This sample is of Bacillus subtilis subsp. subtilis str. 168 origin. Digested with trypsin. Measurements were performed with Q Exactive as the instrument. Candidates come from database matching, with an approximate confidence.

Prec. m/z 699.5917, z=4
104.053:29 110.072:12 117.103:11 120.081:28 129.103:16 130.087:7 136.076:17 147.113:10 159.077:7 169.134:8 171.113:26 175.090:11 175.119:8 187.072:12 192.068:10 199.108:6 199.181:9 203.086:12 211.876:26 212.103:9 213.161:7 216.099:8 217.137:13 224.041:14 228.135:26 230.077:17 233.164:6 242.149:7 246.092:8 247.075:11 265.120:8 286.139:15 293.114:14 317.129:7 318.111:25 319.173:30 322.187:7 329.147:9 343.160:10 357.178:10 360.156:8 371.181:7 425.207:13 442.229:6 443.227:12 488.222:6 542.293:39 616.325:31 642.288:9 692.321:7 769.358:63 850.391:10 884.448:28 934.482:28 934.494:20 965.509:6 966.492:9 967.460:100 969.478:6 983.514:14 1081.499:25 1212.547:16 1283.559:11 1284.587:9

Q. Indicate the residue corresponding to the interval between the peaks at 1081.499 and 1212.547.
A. The residue mass of methionine (M) is 131.040, which matches the gap of 131.048.

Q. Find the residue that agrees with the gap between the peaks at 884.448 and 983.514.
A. The distance between the peaks is 99.066, which fits the residue mass of valine (V), 99.068.

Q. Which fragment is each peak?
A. 175.119 y1 +R | 319.173 y3 +GS | 769.358 y7 | 967.460 y9 +PT | 1081.499 y10 +N | 1212.547 y11 +M | 642.288 y12^2 +A | 850.391 y16^2 | 228.135 b2 +VQ | 443.227 b4 +TN | 542.293 b5 +V | 884.448 b8 +LND | 983.514 b9 +V | 965.509 b9-H2O | 966.492 b9-NH3 | 159.077 internal DA-CO | 171.113 internal AV | 175.090 internal AM-CO | 187.072 internal DA | 199.108 internal PT | 203.086 internal AM | 212.103 internal NP | 213.161 internal VL | 216.099 internal TN | 230.077 internal ND | 242.149 internal AVA | 246.092 internal MN | 247.075 internal MD | 286.139 internal DAV | 317.129 internal AMN | 318.111 internal MDA | 329.147 internal NDV | 343.160 internal LND | 357.178 internal DAVA | 360.156 internal IMD | 442.229 internal VLND | 104.053 M immonium | 110.072 H immonium

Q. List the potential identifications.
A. VQTNVLNDVIMDAVAMNPTPTHN[Deamidated]GSR - good

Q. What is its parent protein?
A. GTPase Der (der, P50743), residues 354 to 379.

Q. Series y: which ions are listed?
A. y1, y3, y7, y9, y10, y11, y12 and y16.

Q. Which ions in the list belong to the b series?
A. b2, b4, b5, b8 and b9.